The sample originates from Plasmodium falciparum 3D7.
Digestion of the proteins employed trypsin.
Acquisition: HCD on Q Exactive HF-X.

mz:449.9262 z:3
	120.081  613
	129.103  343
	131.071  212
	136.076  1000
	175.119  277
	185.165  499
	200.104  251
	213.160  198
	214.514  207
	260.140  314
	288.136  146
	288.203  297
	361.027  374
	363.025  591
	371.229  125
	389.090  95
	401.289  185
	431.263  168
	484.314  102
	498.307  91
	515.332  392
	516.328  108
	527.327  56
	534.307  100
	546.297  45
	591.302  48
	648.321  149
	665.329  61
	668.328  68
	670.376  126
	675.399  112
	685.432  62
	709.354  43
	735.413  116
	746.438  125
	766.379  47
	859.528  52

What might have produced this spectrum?
1) KELIEGYNILR	very strong, 99%

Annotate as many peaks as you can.
136.076 imm Y
175.119 y1
288.203 y2
371.229 b3
401.289 y3
484.314 b4
498.307 y4-NH3
515.332 y4
670.376 b6
735.413 y6

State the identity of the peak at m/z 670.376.
That peak, m/z 670.376, is b6: the first 6 residues (KELIEG), charge 1+.

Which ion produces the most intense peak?
At m/z 136.076 the ion is imm Y, which denotes the immonium ion of tyrosine.

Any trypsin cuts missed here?
The chain stayed uncut after K1, which makes 1.